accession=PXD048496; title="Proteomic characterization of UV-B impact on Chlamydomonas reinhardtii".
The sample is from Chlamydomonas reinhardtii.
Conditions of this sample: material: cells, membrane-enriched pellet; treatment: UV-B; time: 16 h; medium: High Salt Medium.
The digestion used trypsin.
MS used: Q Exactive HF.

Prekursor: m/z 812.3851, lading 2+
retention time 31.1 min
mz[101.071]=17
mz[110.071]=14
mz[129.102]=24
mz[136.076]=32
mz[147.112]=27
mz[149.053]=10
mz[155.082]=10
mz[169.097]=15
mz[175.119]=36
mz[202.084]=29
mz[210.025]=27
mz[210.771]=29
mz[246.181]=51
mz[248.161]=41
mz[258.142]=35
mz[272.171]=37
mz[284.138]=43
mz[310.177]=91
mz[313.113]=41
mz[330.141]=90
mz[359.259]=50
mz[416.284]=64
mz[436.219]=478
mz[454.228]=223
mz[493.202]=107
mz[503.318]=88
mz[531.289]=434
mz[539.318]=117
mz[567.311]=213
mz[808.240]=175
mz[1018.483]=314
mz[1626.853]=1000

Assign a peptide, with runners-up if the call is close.
SNQYLEETQPWTK
Confidence in the match: 99%

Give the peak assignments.
immonium Q = 101.071, y1-H2O+ = 129.102, immonium Y = 136.076, y1+ = 147.112, b2+ = 202.084, y2+ = 248.161, int PW = 284.138, b3-NH3+ = 313.113, b3+ = 330.141, y7-H2O++ = 436.219, b4+ = 493.202, y4+ = 531.289, y8+ = 1018.483